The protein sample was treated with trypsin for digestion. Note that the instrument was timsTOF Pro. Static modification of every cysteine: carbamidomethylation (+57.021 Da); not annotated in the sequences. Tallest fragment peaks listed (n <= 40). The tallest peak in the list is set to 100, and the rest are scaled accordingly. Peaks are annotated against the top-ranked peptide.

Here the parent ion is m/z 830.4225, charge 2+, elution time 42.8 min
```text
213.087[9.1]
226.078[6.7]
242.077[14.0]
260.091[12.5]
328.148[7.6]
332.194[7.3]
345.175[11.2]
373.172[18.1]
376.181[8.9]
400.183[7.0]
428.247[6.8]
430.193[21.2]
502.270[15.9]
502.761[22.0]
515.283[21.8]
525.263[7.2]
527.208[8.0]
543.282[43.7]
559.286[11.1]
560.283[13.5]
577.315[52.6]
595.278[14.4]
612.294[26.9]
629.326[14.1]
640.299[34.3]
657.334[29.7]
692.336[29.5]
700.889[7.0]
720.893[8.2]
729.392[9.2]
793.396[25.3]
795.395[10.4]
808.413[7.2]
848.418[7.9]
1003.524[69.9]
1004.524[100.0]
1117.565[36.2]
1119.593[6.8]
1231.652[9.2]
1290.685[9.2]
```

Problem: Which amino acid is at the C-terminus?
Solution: Arginine [R].

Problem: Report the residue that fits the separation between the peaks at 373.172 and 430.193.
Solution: It works out to 57.021, which fits glycine (G) (residue mass 57.021).

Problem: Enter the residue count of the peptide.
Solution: It contains 16 residues.

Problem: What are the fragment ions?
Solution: 577.315 y5; 692.336 y6; 793.396 y7; 1003.524 y9; 502.270 y9++; 1117.565 y10; 559.286 y10++; 700.889 y13++; 729.392 y14++; 260.091 b3; 373.172 b4; 430.193 b5; 543.282 b6; 560.283 y5-NH3; 720.893 y14-NH3++; 242.077 b3-H2O; 525.263 b6-H2O; 640.299 b7-NH3; 345.175 a4; 515.283 a6

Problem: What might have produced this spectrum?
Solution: DSGLGLNPITDGMTLR
Confidence: 99%

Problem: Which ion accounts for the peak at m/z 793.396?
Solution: Peak at m/z 793.396, assigned y7: the last 7 residues (TDGMTLR), charge 1+.